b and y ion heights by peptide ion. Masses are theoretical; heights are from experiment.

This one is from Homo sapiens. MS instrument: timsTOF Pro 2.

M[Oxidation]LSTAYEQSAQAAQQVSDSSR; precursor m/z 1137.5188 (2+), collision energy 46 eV
262.151 100 y2
551.242 60 y5
650.310 78 y6
683.307 42 b6
778.369 63 y7
812.349 54 b7
906.428 49 y8
940.408 65 b8
977.465 47 y9
1027.440 41 b9
1048.502 48 y10
1098.477 56 b10
1176.560 69 y11
1226.536 60 b11
1496.669 41 b14
1591.731 54 y15

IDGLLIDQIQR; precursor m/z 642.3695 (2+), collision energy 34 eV
286.140 55 b3
399.224 53 b4
416.262 54 y3
512.308 51 b5
544.320 45 y4
659.347 35 y5
772.431 75 y6
868.477 25 b8
885.515 100 y7
981.562 28 b9
998.599 31 y8
1055.621 53 y9
1170.648 31 y10

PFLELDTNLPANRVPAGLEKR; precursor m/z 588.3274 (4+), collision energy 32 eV
245.128 36 b2
358.213 31 b3
432.257 15 y3
487.255 23 b4
570.336 18 y10++
600.339 27 b5
602.362 20 y5
605.854 35 y11++
654.381 100 y12++
673.399 11 y6
710.923 35 y13++
715.366 27 b6
741.391 55 b13++
770.452 15 y7
816.414 15 b7
818.468 29 y15++
875.982 5 y16++
903.481 36 b17++
930.457 30 b8
932.524 21 y17++
997.045 22 y18++

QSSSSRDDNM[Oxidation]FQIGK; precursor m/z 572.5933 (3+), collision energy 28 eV
204.134 78 y2
432.178 67 b8++
592.345 54 y5
620.293 47 y10++
636.251 56 b11++
707.325 71 y12++
739.381 72 y6
750.841 100 y13++
794.357 74 y14++

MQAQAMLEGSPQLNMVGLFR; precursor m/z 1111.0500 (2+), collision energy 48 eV
322.187 64 y2
331.143 66 b3
459.202 68 b4
492.293 48 y4
530.239 55 b5
591.361 38 y5
661.280 49 b6
722.402 66 y6
774.364 56 b7
836.445 56 y7
903.406 67 b8
949.529 100 y8
960.428 45 b9
1047.460 33 b10
1174.640 81 y10
1318.694 48 y12
1385.655 39 b13
1447.736 40 y13
1499.698 36 b14
1560.820 35 y14
1630.739 59 b15

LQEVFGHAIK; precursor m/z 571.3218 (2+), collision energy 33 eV
242.150 33 b2
331.234 12 y3
371.193 43 b3
468.293 24 y4
525.314 79 y5
672.383 30 y6
674.351 24 b6
771.451 74 y7
882.447 24 b8
900.494 100 y8
995.531 23 b9
1028.552 29 y9

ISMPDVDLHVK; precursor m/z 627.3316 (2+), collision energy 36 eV
383.240 45 y3
611.351 30 y5
710.420 48 y6
825.446 56 y7
922.499 100 y8
1053.540 43 y9
1140.572 46 y10

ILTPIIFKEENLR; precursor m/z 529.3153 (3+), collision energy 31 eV
402.246 34 y3
425.276 43 b4
524.793 100 y8++
581.335 43 y9++
629.861 71 y10++
660.331 50 y5
680.385 57 y11++
788.426 49 y6
935.495 60 y7
1048.579 9 y8
1161.663 57 y9

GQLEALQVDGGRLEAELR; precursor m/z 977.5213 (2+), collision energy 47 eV
288.203 92 y2
417.246 88 y3
428.214 68 b4
488.283 100 y4
499.251 75 b5
612.335 44 b6
730.409 56 y6
740.394 65 b7
839.462 60 b8
954.489 96 b9
1000.553 54 y9
1115.580 41 y10
1337.717 34 b13
1455.791 67 y13
1466.760 14 b14
1537.797 67 b15
1666.839 8 b16

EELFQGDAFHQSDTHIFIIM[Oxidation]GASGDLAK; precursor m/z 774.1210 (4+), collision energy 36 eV
259.092 74 b2
331.234 56 y3
372.177 68 b3
433.208 62 y9++
489.750 44 y10++
503.282 69 y5
519.245 47 b4
590.314 27 y6
647.304 47 b5
661.352 39 y7
718.373 33 y8
795.421 35 y15++
803.344 61 b14++
865.408 65 y9
960.480 31 y18++
978.492 18 y10
1001.950 100 b17++
1029.010 47 y19++
1037.457 45 b9
1091.577 26 y11
1224.087 43 y23++
1238.645 40 y12
1252.581 17 b22++

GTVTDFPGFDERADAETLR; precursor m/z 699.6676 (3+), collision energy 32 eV
359.193 51 b4
474.219 11 b5
518.293 33 y4
530.773 55 y9++
588.286 53 y10++
589.330 59 y5
621.288 29 b6
690.331 73 y12++
738.857 100 y13++
775.362 47 b8
812.392 78 y14++
869.905 76 y15++
920.429 77 y16++
961.942 73 b18++

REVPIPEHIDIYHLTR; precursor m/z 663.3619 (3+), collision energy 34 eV
479.759 64 b8++
515.788 100 y8++
526.310 64 y4
584.317 55 y9++
593.814 95 b10++
595.356 46 b5
689.373 31 y5
692.409 34 b6
697.365 72 y11++
802.433 60 y13++
802.457 47 y6
821.452 53 b7
856.960 48 b14++
917.484 79 y7
958.510 57 b8
1030.568 29 y8